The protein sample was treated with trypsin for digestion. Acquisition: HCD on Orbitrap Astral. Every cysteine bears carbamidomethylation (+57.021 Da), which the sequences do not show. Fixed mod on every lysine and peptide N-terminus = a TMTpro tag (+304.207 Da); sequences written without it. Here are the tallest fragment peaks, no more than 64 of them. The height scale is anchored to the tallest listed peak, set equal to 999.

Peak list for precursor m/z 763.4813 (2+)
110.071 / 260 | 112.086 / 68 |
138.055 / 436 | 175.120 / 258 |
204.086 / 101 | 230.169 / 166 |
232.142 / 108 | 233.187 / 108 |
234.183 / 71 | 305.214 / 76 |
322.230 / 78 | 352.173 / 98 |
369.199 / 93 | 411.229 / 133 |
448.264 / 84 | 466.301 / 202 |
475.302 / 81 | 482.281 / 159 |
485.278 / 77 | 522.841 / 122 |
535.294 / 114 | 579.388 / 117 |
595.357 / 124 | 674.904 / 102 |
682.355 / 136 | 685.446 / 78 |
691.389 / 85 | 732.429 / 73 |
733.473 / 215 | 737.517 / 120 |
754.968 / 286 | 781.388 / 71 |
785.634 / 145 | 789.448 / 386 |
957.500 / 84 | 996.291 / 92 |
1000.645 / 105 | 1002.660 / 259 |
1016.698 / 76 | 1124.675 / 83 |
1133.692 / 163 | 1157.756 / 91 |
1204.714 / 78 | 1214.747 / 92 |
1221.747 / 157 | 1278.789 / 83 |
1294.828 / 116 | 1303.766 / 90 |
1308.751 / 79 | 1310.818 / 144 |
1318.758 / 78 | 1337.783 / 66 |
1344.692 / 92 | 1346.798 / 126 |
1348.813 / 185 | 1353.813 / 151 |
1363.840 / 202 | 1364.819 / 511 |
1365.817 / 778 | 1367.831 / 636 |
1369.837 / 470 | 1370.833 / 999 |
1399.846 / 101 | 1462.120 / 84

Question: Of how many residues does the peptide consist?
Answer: Number of residues: 8.

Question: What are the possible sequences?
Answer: KGHLIHGR (0.99)

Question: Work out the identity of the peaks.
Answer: 175.120 y1, 232.142 y2, 369.199 y3, 482.281 y4, 595.357 y5, 732.429 y6, 789.448 y7, 737.517 b1, 522.841 b4++, 1157.756 b5, 579.388 b5++, 1294.828 b6, 352.173 y3-NH3, 754.968 precursor-NH3++, 110.071 H immonium, 112.086 R-NH3 immonium, 305.214 cleaved tag

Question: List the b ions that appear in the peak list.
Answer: b1, b4, b5 and b6.

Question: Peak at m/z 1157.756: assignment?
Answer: Ion b5 is the peak at m/z 1157.756: the first 5 residues (KGHLI), charge 1+.

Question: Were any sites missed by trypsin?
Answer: 1, namely after K1.

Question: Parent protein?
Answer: Acid ceramidase (ASAH1, Q13510), residues 152 to 159.